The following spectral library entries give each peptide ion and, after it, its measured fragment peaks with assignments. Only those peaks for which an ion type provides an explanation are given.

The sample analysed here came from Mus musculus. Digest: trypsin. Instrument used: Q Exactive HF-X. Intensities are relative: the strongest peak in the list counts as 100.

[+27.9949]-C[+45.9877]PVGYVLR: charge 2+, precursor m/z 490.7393
136.076	2	immonium Y
158.093	4	y1-17
169.134	14	internal-PV-28
175.119	22	y1
197.129	4	internal-PV
213.160	1	internal-VL
221.092	4	internal-GY
247.058	6	a2
254.150	2	internal-PVG
271.177	8	y2-17
275.052	54	b2
288.204	4	y2
320.161	10	internal-VGY
346.127	5	a3
370.246	2	y3-17
374.121	6	b3
387.272	10	y3
402.243	3	y7^2+
431.144	5	b4
550.337	16	y4
607.358	100	y5
706.426	37	y6
Est. probability: 0.90